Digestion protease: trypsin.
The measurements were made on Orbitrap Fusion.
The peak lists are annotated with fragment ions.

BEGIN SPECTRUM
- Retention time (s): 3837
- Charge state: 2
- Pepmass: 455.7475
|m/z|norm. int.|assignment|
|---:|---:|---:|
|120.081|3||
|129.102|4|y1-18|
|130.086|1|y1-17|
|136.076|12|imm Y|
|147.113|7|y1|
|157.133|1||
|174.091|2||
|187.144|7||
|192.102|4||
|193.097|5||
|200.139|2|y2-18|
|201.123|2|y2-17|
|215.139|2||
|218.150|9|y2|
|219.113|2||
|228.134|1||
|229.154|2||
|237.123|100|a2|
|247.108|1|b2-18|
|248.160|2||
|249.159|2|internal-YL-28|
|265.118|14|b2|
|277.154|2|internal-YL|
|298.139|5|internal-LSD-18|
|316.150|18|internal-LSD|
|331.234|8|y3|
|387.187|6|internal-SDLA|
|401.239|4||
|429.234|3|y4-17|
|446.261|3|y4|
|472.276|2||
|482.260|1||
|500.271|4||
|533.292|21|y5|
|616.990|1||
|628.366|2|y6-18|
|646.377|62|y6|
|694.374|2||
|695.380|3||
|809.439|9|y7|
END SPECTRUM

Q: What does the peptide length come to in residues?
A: A total of 8 residues.

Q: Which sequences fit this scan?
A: TYLSDLAK, near certain

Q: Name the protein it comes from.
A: Biotin carboxylase (CHLRE_08g359350v5, A0A2K3DGE7), residues 500 to 507.